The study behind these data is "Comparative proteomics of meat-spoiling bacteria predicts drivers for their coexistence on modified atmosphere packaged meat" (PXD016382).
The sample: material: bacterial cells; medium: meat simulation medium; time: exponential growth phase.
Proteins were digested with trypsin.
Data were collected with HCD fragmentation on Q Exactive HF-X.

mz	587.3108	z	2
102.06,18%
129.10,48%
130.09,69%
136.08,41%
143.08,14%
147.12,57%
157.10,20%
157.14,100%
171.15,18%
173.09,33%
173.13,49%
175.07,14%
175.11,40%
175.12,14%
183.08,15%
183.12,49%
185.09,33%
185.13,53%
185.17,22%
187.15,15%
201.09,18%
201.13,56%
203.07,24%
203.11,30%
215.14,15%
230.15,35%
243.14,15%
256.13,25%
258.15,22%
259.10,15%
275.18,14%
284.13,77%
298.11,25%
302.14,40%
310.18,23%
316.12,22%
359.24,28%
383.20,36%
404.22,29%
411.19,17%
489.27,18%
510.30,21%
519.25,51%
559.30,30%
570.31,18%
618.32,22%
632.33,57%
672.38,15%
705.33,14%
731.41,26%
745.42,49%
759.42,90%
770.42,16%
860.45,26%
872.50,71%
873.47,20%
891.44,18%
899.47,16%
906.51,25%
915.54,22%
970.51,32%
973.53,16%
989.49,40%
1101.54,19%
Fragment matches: y1 at 147.12; y2 at 275.18; y4 at 489.27; y5 at 618.32; y6 at 731.41; y7 at 860.45; y8 at 989.49; b2 at 185.13; y1-H2O at 129.10; y1-NH3 at 130.09; y2-NH3 at 258.15; a2 at 157.14; imm. E at 102.06
Peptide call: ALEELEDVQK [99%]
Mods: none; Molecular formula: C50H84N12O20; Error: +12.4 ppm; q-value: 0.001; Precursor neutral mass: 1172.607 Da; Stretches of unproven order: A1-L2, D7-V8